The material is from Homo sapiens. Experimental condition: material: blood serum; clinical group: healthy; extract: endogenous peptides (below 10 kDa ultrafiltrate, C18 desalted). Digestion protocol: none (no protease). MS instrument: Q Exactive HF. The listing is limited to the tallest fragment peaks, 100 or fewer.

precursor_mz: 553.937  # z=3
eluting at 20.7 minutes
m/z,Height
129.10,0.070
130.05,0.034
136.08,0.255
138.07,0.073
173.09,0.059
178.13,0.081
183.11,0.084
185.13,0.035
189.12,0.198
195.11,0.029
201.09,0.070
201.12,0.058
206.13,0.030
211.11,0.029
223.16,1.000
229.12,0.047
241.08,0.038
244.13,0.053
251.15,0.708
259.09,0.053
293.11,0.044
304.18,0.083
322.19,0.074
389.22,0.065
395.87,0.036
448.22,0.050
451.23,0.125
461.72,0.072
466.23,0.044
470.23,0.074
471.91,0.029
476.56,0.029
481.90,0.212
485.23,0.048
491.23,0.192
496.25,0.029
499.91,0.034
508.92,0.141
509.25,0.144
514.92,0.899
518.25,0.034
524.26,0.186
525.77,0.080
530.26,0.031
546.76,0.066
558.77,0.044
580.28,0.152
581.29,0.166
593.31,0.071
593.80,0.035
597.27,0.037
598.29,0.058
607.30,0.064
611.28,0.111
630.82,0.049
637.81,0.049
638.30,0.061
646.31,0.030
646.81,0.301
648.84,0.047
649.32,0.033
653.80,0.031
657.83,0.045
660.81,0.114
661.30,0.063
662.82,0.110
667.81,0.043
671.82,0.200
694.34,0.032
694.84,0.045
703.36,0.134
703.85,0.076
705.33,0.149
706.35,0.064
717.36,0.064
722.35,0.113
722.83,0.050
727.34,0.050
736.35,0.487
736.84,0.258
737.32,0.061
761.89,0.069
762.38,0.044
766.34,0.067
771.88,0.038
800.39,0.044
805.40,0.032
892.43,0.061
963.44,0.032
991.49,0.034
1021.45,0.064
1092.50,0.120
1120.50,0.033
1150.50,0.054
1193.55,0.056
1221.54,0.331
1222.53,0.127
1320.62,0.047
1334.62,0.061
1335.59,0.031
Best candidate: HIAEEADRKYEEVA
Certainty: 99%
PTMs: none
Calculated monoisotopic mass: 1658.7900 Da
Bond coverage: 11 of 13
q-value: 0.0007
Observed mass: 1658.789 Da
Peak assignments:
y2	189.12
y12²⁺	705.33
y13²⁺	761.89
b2	251.15
b3	322.19
b4	451.23
b5	580.28
b7	766.34
b8²⁺	461.72
b9²⁺	525.77
b10²⁺	607.30
b11²⁺	671.82
b12²⁺	736.35
y8-H2O	991.49
y8-H2O²⁺	496.25
y11-H2O	1320.62
y11-H2O²⁺	660.81
y11-NH3²⁺	661.30
b3-H2O	304.18
b10-H2O²⁺	598.29
b11-H2O²⁺	662.82
b12-H2O²⁺	727.34
a2	223.16
internal AE-CO	173.09
internal IA	185.13
internal AE	201.09
internal EE-H2O	241.08
internal EE	259.09
internal YE	293.11
immonium Y	136.08